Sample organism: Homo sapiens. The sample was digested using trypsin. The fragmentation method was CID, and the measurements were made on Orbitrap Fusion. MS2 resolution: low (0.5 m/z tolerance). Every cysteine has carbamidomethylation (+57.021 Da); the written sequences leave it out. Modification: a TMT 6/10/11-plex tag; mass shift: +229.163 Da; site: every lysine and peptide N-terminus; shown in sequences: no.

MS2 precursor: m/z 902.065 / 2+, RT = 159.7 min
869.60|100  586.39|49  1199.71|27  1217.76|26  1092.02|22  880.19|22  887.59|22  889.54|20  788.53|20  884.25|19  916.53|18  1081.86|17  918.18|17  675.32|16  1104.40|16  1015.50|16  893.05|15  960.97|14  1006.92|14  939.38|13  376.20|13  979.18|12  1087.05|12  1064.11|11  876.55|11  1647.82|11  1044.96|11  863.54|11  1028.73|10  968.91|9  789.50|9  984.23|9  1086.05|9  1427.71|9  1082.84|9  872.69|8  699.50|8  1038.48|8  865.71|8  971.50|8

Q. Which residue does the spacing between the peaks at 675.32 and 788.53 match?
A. Spacing 113.21 -> leucine or isoleucine (L/I), residue mass 113.08.

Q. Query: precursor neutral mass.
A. The m/z less the proton mass (1.00728), all multiplied by 2, is 1802.115 Da.

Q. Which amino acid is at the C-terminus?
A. Lysine [K].

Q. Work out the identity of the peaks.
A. y1+ +K 376.20, y3+ +PL 586.39, y4+ +L 699.50, y6+ +ST 887.59, y7+ +Q 1015.50, b4+ 675.32, b5+ +I 788.53, b6+ +Q 916.53, b8+ +ST 1104.40, b9+ +L 1217.76, b11+ +PL 1427.71, y6-H2O+ 869.60, b9-H2O+ 1199.71, precursor-H2O++ 893.05, b5+ isotope 789.50

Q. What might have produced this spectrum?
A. GLQFIQSTLPLK (prob. 99%)

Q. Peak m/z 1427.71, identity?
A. The ion at m/z 1427.71 is b11+, corresponding to the first 11 residues (GLQFIQSTLPL), charge 1+.

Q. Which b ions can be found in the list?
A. b4, b5, b6, b8, b9 and b11.